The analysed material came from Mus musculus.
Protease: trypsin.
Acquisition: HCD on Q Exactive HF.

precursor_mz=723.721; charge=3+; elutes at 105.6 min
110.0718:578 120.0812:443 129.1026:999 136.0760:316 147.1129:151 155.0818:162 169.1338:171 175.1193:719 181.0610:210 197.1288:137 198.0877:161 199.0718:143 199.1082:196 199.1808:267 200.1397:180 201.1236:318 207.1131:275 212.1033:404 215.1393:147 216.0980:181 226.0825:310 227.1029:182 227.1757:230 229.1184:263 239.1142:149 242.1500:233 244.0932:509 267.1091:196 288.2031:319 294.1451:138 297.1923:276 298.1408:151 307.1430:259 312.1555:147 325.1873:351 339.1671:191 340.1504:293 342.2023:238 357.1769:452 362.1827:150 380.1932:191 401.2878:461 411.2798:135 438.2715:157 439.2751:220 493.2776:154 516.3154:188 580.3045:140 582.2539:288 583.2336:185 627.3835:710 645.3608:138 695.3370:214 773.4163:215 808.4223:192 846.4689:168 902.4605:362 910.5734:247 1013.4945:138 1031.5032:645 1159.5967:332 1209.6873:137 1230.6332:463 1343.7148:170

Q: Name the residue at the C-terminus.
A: Arginine, written R.

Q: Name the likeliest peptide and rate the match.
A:
#1 QDLQDLLIAKEEQEDLLR: 0.99

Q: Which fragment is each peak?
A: 175.1193 = y1+; 199.1808 = int LL-CO; 200.1397 = int AK; 201.1236 = int DL-CO; 216.0980 = a2+; 226.0825 = b2-H2O+; 227.1757 = int LL; 229.1184 = int DL; 242.1500 = int LQ; 244.0932 = b2+; 288.2031 = y2+; 339.1671 = b3-H2O+; 340.1504 = b3-NH3+; 342.2023 = int DLL; 357.1769 = b3+; 401.2878 = y3+; 516.3154 = y4+; 580.3045 = y9++; 582.2539 = b5-H2O+; 583.2336 = b5-NH3+; 645.3608 = y5+; 695.3370 = b6-H2O+; 773.4163 = y6+; 808.4223 = b7-H2O+; 902.4605 = y7+; 1013.4945 = y8-H2O+; 1031.5032 = y8+; 1159.5967 = y9+; 1230.6332 = y10+; 1343.7148 = y11+

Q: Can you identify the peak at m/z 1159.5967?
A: The signal at m/z 1159.5967 corresponds to y9+, namely the last 9 residues (KEEQEDLLR), charge 1+.

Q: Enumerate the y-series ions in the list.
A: y1, y2, y3, y4, y5, y6, y7, y8, y9, y10 and y11.